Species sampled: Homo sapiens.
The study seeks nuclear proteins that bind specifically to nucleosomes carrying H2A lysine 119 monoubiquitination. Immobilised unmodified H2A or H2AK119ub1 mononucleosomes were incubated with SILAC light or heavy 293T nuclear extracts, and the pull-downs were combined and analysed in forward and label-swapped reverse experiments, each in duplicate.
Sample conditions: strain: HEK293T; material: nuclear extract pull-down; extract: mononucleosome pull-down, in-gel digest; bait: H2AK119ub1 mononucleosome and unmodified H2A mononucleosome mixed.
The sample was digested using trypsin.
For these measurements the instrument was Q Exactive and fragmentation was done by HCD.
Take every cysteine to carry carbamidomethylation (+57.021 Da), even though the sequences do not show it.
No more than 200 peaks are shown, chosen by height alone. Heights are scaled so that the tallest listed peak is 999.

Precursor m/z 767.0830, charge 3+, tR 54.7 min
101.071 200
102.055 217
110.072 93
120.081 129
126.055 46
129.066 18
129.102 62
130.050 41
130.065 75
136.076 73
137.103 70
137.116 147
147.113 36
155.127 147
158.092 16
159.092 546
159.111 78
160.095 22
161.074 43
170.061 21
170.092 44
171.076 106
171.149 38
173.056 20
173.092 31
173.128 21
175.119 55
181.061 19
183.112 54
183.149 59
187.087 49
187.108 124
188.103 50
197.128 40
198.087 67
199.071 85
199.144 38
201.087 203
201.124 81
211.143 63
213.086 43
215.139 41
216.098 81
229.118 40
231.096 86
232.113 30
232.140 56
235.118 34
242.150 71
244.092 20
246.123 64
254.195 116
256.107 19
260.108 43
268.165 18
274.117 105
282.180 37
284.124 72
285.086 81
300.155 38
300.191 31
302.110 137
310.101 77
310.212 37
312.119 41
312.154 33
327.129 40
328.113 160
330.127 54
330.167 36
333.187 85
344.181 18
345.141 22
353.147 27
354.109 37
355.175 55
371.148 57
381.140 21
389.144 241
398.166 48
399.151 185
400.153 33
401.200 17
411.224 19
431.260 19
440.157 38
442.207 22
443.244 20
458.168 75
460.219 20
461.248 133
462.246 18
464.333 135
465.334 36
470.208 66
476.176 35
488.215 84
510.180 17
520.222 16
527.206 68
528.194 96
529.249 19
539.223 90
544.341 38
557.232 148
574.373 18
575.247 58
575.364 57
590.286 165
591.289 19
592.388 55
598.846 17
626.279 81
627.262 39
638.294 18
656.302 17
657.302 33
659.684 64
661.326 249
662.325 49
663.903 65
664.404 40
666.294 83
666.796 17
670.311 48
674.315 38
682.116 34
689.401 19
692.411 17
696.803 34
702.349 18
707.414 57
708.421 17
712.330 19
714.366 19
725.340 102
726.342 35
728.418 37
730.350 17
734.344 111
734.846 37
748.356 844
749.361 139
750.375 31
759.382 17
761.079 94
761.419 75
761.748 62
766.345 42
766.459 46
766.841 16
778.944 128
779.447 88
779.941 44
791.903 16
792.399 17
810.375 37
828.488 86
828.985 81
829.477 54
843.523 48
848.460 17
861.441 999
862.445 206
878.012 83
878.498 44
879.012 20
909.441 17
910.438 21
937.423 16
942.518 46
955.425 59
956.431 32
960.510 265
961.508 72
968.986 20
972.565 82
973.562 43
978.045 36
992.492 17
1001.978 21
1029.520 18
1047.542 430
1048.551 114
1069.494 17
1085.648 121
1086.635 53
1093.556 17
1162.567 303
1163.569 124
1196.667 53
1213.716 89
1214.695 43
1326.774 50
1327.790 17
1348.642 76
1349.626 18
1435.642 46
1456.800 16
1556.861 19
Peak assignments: a1+ (101.071), E immonium (102.055), y1-H2O+ (137.116), y1+ (155.127), a2+ (188.103), b2-H2O+ (198.087), b2-NH3+ (199.071), b2+ (216.098), y2+ (254.195), int. VVT-H2O (282.180), int. AEV (300.155), int. VVT (300.191), int. PLV (310.212), int. EAE-H2O (312.119), int. VTE-H2O (312.154), b3-H2O+ (327.129), b3-NH3+ (328.113), int. EAE (330.127), int. VTE (330.167), int. TEI (344.181), b3+ (345.141), b4-H2O+ (398.166), b4-NH3+ (399.151), b4-NH3+ 13C (400.153), y4+ (464.333), y4+ 13C (465.334), b5-H2O+ (527.206), b5-NH3+ (528.194), y5-NH3+ (575.364), y5+ (592.388), y10-NH3++ (598.846), b6-H2O+ (626.279), b6-NH3+ (627.262), y11++ (663.903), y11++ 13C (664.404), y6-H2O+ (689.401), y6+ (707.414), y6+ 13C (708.421), b7-H2O+ (725.340), b7-H2O+ 13C (726.342), y12++ (728.418), prec-H2O+++ (761.079), prec-H2O+++ 13C (761.419), prec-H2O+++ 13C2 (761.748), y13++ (778.944), y13++ 13C (779.447), y14++ (828.488), y14++ 13C (828.985), y7+ (843.523), y15++ (878.012), b16-H2O++ (909.441), y16++ (942.518), b9-H2O+ (955.425), b9-H2O+ 13C (956.431), y8+ (972.565), y8+ 13C (973.562), y17++ (978.045), b10-NH3+ (1069.494), y9+ (1085.648), y10-NH3+ (1196.667), y10+ (1213.716), y11+ (1326.774), y13+ (1556.861)
Top hit: QSEAEVVTEIQLEK(+8.01)DQPLVK(+8.01) [high, 99%]
Monoisotopic mass: 2298.2290 Da
Error: -0.8 ppm
Explained intensity: 29%
Bond coverage: 17 of 19
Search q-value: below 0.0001
Protein's organism: Homo sapiens
Neutral mass: 2298.227 Da